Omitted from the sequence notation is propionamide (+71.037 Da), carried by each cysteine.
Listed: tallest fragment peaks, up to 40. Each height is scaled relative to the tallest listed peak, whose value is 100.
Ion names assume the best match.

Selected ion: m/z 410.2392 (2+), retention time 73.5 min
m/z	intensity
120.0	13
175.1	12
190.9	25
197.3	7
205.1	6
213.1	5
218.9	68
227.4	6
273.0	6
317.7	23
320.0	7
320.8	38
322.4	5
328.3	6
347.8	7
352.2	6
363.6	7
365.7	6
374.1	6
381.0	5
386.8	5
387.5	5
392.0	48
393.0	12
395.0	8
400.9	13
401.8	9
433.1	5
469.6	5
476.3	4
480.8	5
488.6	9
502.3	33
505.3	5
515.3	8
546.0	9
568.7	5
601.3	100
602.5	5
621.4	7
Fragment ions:
- F immonium, 120.0
- y1, 175.1
- a2, 190.9
- b2, 218.9
- parent-H2O++, 400.9
- b4, 433.1
- y4, 502.3
- b5, 546.0
- y5, 601.3
- y5 13C, 602.5
Potential peptides: {"AFVDLVR": 0.95}
Calculated mass: 818.4650 Da
Error: -1.5 ppm
Backbone bonds with an ion: 5 of 6
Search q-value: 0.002
Protein match: Beta sliding clamp (dnaN, A0ABQ0ECB4)
Protein positions: 73-79
Neutral mass: 818.464 Da
Residues whose order the peaks leave open: A1-F2

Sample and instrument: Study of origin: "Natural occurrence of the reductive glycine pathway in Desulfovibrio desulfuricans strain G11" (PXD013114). The sample originates from Desulfovibrio falkowii. Sample details: strain: G11 (DSM 7057); material: cells; medium: heterotrophic (acetate/H2/CO2/sulphate); time: late exponential phase. Proteolysis: trypsin. Peptides were fragmented with CID and the spectra were recorded on LTQ Orbitrap. Expect fragment mass errors of up to 0.5 m/z.